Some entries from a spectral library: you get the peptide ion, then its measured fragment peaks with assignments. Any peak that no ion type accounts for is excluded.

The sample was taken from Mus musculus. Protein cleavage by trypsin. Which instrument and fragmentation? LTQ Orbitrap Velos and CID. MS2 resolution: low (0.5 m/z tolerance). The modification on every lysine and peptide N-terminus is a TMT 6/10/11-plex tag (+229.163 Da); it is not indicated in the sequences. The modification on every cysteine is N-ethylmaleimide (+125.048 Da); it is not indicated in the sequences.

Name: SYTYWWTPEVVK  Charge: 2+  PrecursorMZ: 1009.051
376.3 42 y1
475.4 21 y2
574.4 19 y3
581.3 28 b3
744.4 40 b4
800.5 100 y5
901.5 72 y6
930.4 68 b5
1087.6 38 y7
1116.6 41 b6
1217.5 69 b7
1273.7 33 y8
1436.9 14 y9
How sure: high

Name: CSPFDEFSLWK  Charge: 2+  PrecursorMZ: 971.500
376.3 47 y1
545.2 23 b2
562.5 38 y2
904.3 100 b5
909.4 27 y5
1015.4 36 b6-H2O
1016.2 27 b6-H2O iso1
1038.6 91 y6
1249.6 30 b8-H2O
How sure: high

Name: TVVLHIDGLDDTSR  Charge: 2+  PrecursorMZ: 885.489
331.2 7 b1
363.2 13 y3
430.3 15 b2
478.3 22 y4
529.3 22 b3
530.4 8 b3 iso1
642.4 30 b4
763.3 100 y7
764.4 13 y7 iso1
779.5 26 b5
864.6 12 a6
876.5 36 precursor-H2O(2+)
991.3 20 y9
1007.5 69 b7
1008.6 13 b7 iso1
1064.6 21 b8
1128.5 33 y10
1129.5 7 y10 iso1
1241.6 21 y11
1292.7 16 b10
1293.6 7 b10 iso1
1340.6 12 y12
1407.7 22 b11
1439.7 13 y13
How sure: high

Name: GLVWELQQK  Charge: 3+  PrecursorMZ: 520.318
316.7 15 y3(2+)
343.2 7 b4(2+)
373.3 14 y4(2+)
376.3 54 y1
377.2 5 y1 iso1
407.8 20 b5(2+)
464.3 56 b6(2+)
487.3 4 y2-NH3
499.4 13 b3
504.3 100 y2
505.3 8 y2 iso1
528.3 10 b7(2+)
592.3 23 b8(2+)
615.3 8 y3-NH3
632.4 21 y3
633.3 5 y3 iso1
685.4 11 b4
686.4 4 b4 iso1
814.4 63 b5
815.4 14 b5 iso1
927.5 20 b6
928.5 5 b6 iso1
1055.5 4 b7
How sure: high

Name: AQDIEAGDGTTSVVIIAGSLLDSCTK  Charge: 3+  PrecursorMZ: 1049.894
376.3 17 y1
477.3 22 y2
705.5 25 y3
729.1 36 b13-H2O(2+)
787.6 62 b14(2+)
792.3 32 y4
793.3 11 y4 iso1
844.1 97 b15(2+)
900.7 100 b16(2+)
907.4 62 y5
908.4 33 y5 iso1
936.4 77 b17(2+)
964.4 21 b18(2+)
999.1 12 b19-H2O(2+)
1002.4 11 y6-H2O
1008.3 21 b19(2+)
1020.5 52 y6
1021.4 37 y6 iso1
1029.4 13 b8
1055.8 37 b20-H2O(2+)
1064.9 19 b20(2+)
1121.4 82 b21(2+)
1133.5 16 y7
1134.5 9 y7 iso1
1187.4 10 b10
1220.6 11 y8
1222.6 55 b23(2+)
1259.7 11 y9-H2O
1277.6 29 y9
1278.5 21 y9 iso1
1387.0 27 b25(2+)
1474.6 13 b13
1573.7 11 b14
1574.7 13 y12
1686.8 11 b15
1687.8 8 b15 iso1
1799.8 12 b16
How sure: high